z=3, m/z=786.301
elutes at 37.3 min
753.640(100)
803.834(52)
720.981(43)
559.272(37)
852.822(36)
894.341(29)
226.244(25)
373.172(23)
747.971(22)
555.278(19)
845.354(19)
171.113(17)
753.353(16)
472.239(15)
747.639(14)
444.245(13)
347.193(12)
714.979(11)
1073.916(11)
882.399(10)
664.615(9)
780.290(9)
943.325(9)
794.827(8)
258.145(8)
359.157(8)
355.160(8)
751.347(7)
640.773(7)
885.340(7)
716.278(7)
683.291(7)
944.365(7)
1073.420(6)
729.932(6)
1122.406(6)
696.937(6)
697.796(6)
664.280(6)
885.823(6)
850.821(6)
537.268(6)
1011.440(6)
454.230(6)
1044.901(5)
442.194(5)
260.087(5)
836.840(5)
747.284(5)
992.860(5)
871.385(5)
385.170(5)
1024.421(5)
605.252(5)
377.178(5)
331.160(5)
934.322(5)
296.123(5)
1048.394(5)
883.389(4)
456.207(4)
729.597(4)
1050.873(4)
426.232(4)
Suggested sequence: LGSDVT(ph)PDNAS(ph)EEEGHPDAEK, 99%
Formula: C89H139N25O46P2 | Theoretical neutral mass: 2355.8781 Da | Bond coverage: 11 of 20 | Order not fixed by the main ion series: P7-E12, G15-H16, P17-D18, A19-K21
Peak labels: 171.113 b2; 258.145 b3; 260.087 int(GSD); 347.193 y3; 355.160 b4-18; 359.157 int(GSDV); 373.172 b4; 377.178 y7(2+); 444.245 a5; 454.230 b5-18; 472.239 b5; 555.278 b6-98; 559.272 y5; 605.252 y11-98(2+); 640.773 y12-98(2+); 697.796 y13-98(2+); 729.597 y19(3+); 729.932 y19(3+)+i; 753.353 y7; 753.640 p-98(3+); 780.290 p-18(3+); 803.834 y15-98(2+); 850.821 b16-98(2+); 852.822 y15(2+); 882.399 y8; 894.341 y16-98(2+); 934.322 y16-18(2+); 943.325 y16(2+); 992.860 y17(2+); 1011.440 y9; 1044.901 y19-98(2+); 1073.420 y20-98(2+); 1073.916 y20-98(2+)+i; 1122.406 y20(2+)

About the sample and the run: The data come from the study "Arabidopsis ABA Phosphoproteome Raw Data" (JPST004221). Sample organism: Arabidopsis thaliana. Proteolysis was carried out with trypsin. These are HCD spectra acquired on Q Exactive.